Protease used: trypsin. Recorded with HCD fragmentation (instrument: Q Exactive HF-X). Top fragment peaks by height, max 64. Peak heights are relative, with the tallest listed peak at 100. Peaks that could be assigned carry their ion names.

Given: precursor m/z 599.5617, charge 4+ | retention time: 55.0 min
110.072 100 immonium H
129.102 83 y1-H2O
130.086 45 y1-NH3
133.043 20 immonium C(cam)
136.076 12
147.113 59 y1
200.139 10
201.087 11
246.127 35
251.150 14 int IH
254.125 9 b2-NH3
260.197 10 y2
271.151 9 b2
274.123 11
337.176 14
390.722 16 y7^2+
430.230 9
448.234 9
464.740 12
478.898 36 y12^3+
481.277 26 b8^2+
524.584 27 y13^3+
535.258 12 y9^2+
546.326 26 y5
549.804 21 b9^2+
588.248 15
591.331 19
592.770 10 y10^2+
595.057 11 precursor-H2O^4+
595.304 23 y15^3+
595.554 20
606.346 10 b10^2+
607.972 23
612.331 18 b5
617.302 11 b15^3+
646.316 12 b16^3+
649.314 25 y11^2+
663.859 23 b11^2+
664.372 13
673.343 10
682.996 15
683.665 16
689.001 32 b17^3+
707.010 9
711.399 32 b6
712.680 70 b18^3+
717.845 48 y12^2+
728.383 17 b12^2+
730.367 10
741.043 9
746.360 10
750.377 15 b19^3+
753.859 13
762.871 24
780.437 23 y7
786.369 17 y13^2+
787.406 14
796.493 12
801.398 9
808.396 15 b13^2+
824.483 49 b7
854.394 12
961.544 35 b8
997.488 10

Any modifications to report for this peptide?
Yes, the peptide has carbamidomethylation on C13.

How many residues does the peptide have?
Residues: 20.

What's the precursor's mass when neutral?
Neutral mass = 4 × (m/z − 1.00728) = 2394.218 Da.

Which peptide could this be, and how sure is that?
* NRPLMVIHHLDEC[+57.0215]PHSQALK, probability 99%